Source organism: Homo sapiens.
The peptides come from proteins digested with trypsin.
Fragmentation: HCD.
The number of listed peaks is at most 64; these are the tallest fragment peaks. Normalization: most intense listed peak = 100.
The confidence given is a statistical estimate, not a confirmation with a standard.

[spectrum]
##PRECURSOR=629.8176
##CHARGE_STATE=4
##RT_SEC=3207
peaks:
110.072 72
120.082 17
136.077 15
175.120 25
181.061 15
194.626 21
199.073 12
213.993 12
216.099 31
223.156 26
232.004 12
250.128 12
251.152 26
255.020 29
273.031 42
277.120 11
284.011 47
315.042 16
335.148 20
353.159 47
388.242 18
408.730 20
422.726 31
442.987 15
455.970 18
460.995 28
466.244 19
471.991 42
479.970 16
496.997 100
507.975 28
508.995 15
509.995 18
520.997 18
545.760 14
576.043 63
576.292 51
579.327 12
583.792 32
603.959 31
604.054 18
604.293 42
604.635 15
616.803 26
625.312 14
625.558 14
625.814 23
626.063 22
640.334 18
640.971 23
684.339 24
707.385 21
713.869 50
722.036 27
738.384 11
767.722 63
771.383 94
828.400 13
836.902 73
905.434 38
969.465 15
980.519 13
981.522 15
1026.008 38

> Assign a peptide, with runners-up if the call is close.
SQHILQHMDFLYYLSHDGRR
Conf.: very strong

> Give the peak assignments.
175.120	y1+
388.242	y3+
194.626	y3++
640.334	y5+
583.792	y9++
713.869	y11++
771.383	y12++
836.902	y13++
905.434	y14++
603.959	y14+++
969.465	y15++
1026.008	y16++
684.339	y16+++
722.036	y17+++
767.722	y18+++
576.043	y18++++
216.099	b2+
353.159	b3+
466.244	b4+
579.327	b5+
707.385	b6+
422.726	b7++
545.760	b9++
828.400	y13-NH3++
199.073	b2-NH3+
335.148	b3-H2O+
625.312	parent-H2O++++
625.558	parent-NH3++++
223.156	internal HI-CO
251.152	internal HI
110.072	H immonium
120.082	F immonium
136.077	Y immonium
576.292	y18++++ M+1
604.293	y14+++ M+1
625.814	parent-NH3++++ M+1
626.063	parent-NH3++++ M+2